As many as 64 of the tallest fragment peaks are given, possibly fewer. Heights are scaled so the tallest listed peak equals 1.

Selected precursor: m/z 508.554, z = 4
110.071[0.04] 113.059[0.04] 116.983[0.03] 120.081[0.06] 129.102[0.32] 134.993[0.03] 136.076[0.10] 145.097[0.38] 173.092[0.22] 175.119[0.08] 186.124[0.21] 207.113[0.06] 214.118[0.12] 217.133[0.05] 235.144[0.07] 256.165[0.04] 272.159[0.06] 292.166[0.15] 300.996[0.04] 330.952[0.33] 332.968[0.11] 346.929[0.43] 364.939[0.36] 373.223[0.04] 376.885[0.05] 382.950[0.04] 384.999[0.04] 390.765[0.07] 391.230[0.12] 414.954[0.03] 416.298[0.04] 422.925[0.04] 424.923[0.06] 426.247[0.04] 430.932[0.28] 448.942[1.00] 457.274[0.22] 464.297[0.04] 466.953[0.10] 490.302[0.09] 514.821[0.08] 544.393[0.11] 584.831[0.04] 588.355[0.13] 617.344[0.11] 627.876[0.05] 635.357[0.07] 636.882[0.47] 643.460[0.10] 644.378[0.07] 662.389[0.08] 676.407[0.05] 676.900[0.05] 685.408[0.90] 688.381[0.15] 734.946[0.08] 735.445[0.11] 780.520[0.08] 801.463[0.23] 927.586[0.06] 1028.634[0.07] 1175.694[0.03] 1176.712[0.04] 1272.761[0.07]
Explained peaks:
y1 +R 175.119
y3 +KI 416.298
y4 +K 544.393
y5 +V 643.460
y6 +H 780.520
y6++ 390.765
y7 +F 927.586
y7++ 464.297
y8 +T 1028.634
y8++ 514.821
y9 +F 1175.694
y9++ 588.355
y10 +P 1272.761
y10++ 636.882
y10+++ 424.923
y11++ +P 685.408
y11+++ 457.274
y12++ +V 734.946
y12+++ 490.302
b2 +TA 173.092
b3 +V 272.159
b6 +YKV 662.389
y10-H2O++ 627.876
y11-H2O++ 676.407
y11-NH3++ 676.900
b6-H2O 644.378
a2 145.097
int(YK) 292.166
Imm-H 110.071
Imm-F 120.081
Imm-Y 136.076
y12++ iso1 735.445
Proposed peptides: {"TAVYKVPPFTFHVKKIR": "99%"}
Mods: none | Calculated monoisotopic mass: 2030.1829 Da | Intensity explained: 48% | Bonds covered: 13 of 16 | Order not fixed by the main ion series: T1-A2, Y4-K5, K15-I16

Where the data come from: The sample was sourced from Homo sapiens. For digestion, trypsin was used. MS2 fragmentation method: HCD.